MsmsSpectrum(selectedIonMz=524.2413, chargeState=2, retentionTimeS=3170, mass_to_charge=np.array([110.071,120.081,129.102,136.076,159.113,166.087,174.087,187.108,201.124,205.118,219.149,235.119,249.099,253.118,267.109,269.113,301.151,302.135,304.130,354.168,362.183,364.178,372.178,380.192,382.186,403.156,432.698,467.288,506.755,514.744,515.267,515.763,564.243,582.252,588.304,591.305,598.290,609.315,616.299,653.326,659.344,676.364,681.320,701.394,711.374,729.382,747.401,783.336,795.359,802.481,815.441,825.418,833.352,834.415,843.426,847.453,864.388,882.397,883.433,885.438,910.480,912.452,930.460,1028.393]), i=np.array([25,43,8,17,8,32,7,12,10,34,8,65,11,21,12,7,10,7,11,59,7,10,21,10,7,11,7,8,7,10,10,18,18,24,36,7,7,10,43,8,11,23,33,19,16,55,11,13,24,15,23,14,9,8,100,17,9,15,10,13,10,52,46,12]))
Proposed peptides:
- EHLSDVNSF - firm, 99%
Modifications: none
Formula: C45H66N12O17
Mass error: +1.1 ppm
Bonds covered: 6 of 8
Neutral mass: 1046.468 Da
Order taken from the database: E1-H2, S4-D5
Marked peaks:
110.071	imm(H)
120.081	imm(F)
166.087	y1
249.099	b2-H2O
253.118	y2
267.109	b2
301.151	internal-VNS
302.135	internal-SDV
362.183	b3-H2O
380.192	b3
432.698	b8-H2O++
564.243	b5-H2O
582.252	b5
653.326	a6
681.320	b6
795.359	b7
864.388	b8-H2O
882.397	b8

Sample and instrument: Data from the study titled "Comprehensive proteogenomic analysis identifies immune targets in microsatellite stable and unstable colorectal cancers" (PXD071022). Species sampled: Homo sapiens. Experimental condition: material: primary tumor tissue (colon); clinical group: colorectal adenocarcinoma; extract: HLA class I peptides (W6/32 immunoprecipitation). No protease was added before measurement. Acquired on Orbitrap Ascend.